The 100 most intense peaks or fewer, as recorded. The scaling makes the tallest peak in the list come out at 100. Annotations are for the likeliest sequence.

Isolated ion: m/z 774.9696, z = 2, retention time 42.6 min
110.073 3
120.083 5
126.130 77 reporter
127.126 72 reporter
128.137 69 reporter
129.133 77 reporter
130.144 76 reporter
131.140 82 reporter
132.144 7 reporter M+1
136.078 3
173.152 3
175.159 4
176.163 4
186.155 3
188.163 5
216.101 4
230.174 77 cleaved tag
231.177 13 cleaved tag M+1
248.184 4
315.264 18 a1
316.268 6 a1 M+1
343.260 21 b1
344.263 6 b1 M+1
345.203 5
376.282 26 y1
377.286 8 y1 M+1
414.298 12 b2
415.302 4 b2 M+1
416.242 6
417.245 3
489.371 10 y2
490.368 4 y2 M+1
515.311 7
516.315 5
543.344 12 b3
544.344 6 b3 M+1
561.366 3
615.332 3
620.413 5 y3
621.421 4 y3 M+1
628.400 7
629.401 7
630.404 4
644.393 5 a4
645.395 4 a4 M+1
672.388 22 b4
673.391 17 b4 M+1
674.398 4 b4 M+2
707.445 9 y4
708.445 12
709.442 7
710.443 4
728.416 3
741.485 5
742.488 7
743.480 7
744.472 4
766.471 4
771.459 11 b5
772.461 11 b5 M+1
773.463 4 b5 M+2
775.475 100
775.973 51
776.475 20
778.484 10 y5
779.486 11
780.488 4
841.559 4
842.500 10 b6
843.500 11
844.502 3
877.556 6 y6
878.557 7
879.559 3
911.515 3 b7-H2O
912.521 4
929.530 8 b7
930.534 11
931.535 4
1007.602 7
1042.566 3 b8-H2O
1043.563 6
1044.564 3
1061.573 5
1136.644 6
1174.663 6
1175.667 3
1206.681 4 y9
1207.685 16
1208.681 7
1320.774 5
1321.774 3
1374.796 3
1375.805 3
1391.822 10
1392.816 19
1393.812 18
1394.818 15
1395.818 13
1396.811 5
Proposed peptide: [+229.1629]-IAEEVASMLK[+229.1629] (99%)
PTMs: a TMT 6/10/11-plex tag on the N-terminus and a TMT 6/10/11-plex tag on K10
Intensity explained: 61%
Backbone bonds with an ion: 9 of 9
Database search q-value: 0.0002
Observed mass: 1547.925 Da
Residues whose order the peaks leave open: none

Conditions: Sample species: Arabidopsis thaliana. Conditions of this sample: material: whole seedlings. The peptides result from digestion with trypsin. Fragmentation was carried out by HCD, with Q Exactive as the instrument.